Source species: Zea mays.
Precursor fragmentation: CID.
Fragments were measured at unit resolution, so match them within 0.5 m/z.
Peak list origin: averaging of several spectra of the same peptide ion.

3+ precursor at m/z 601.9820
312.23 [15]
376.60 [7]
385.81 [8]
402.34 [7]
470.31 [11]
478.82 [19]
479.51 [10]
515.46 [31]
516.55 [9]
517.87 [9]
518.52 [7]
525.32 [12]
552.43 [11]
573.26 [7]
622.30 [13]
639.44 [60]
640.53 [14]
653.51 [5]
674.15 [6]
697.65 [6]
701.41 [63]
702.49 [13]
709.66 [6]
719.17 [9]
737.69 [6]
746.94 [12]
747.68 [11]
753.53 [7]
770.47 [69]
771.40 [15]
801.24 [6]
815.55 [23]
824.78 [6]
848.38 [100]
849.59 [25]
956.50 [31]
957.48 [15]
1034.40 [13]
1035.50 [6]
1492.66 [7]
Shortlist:
* (tmt)-TALWFWMNNVHR, probability 99%
Modifications: a TMT 6/10/11-plex tag on the N-terminus; Monoisotopic mass: 1802.9242 Da; Explained intensity: 82%; Species: Zea mays; Order not fixed by the main ion series: none
Annotated peaks: y2 = 312.23; y4 = 525.32; y5 = 639.44; y6 = 770.47; y6 2+ = 385.81; y7 = 956.50; y7 2+ = 478.82; y8 2+ = 552.43; y11 2+ = 737.69; b2 = 402.34; b3 = 515.46; b4 = 701.41; b5 = 848.38; b6 = 1034.40; b6 2+ = 517.87; b9 2+ = 697.65; b10 = 1492.66; b10 2+ = 746.94; b11 2+ = 815.55; y5-NH3 = 622.30; y6-NH3 = 753.53; b3 iso1 = 516.55; b4 iso1 = 702.49; y6 iso1 = 771.40; y7 iso1 = 957.48; b6 iso1 = 1035.50